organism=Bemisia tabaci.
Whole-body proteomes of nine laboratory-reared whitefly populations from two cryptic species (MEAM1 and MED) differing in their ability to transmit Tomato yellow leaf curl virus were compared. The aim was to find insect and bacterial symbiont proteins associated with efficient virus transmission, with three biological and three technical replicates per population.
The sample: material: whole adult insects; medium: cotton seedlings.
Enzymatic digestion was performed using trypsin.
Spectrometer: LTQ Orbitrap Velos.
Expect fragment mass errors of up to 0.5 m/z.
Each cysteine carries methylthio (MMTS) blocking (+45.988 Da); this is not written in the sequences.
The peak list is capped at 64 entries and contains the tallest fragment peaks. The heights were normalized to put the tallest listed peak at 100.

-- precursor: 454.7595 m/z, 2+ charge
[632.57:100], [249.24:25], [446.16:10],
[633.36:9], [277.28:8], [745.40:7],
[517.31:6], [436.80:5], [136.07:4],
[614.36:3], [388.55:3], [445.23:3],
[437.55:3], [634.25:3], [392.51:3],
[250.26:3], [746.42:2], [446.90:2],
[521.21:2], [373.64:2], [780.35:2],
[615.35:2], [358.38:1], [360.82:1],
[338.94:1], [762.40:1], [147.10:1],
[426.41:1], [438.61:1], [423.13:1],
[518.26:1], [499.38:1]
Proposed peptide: YLDELKK
Reliability: near certain, 99%
Precursor mass error: +3.3 ppm; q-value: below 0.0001; Order taken from the database: Y1-L2, L5-K7
Peak identities: 249.24 is a2+, 277.28 is b2+, 388.55 is y3+, 517.31 is y4+, 518.26 is y4+ M+1, 521.21 is b4+, 614.36 is y5-H2O+, 632.57 is y5+